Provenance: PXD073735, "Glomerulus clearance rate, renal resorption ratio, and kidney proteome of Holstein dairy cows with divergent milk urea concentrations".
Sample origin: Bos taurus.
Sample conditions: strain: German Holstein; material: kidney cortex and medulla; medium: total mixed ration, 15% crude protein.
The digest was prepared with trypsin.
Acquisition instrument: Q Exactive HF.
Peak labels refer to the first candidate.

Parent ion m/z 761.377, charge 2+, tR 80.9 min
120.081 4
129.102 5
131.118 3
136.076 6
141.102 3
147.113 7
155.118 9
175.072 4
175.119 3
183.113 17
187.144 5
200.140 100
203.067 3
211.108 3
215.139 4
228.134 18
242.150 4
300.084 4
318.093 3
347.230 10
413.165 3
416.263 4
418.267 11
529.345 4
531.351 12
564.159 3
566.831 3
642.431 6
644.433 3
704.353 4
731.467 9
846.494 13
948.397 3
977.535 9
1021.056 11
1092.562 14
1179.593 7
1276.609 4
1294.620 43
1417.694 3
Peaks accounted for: 147.113: y1, 347.230: y3, 418.267: y4, 531.351: y5, 644.433: y6, 731.467: y7, 846.494: y8, 977.535: y9, 1092.562: y10, 1179.593: y11, 1294.620: y12, 704.353: y13++, 228.134: b2, 129.102: y1-H2O, 1276.609: y12-H2O, 211.108: b2-NH3, 413.165: b4-NH3, 200.140: a2, 175.072: int. N[Deamidated]S-CO, 203.067: int. N[Deamidated]S, 300.084: int. N[Deamidated]SD-H2O, 318.093: int. N[Deamidated]SD
Shortlist:
1. NLN[Deamidated]SDMDSILASLK, firm, 99%
Formula: C63H108N16O25S
Theoretical neutral mass: 1520.7392 Da
Cleavages seen: 12 of 13
Observed mass: 1520.739 Da